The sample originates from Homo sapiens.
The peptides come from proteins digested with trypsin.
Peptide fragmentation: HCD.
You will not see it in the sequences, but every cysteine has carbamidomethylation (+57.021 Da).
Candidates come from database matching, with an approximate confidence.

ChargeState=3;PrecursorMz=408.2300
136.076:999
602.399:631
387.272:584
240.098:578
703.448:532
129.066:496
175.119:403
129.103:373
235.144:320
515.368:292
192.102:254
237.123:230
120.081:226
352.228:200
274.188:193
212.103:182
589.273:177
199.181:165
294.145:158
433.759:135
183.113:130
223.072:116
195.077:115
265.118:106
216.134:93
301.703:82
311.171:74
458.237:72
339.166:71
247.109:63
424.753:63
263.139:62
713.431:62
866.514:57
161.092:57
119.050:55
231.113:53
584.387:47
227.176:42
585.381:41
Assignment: EQVYTSKLVR (99%)
Calculated mass: 1221.6717 Da
Mass error: -2.9 ppm
Intensity explained: 67%
Observed mass: 1221.668 Da
Stretches of unproven order: E1-V3
Assigned peaks:
136.076:999 immonium Y
602.399:631 y5
387.272:584 y3
240.098:578 b2-H2O
703.448:532 y6
129.066:496 n/a
175.119:403 y1
129.103:373 n/a
235.144:320 internal-VY-CO
515.368:292 y4
192.102:254 n/a
237.123:230 internal-YT-CO
120.081:226 n/a
352.228:200 y6++
274.188:193 y2
212.103:182 n/a
589.273:177 n/a
199.181:165 n/a
294.145:158 n/a
433.759:135 y7++
183.113:130 n/a
223.072:116 n/a
195.077:115 n/a
265.118:106 internal-YT
216.134:93 internal-SK
301.703:82 y5++
311.171:74 n/a
458.237:72 n/a
339.166:71 b3-H2O
247.109:63 internal-YT-H2O
424.753:63 y7-H2O++
263.139:62 internal-VY
713.431:62 n/a
866.514:57 y7
161.092:57 n/a
119.050:55 n/a
231.113:53 n/a
584.387:47 y5-H2O
227.176:42 n/a
585.381:41 n/a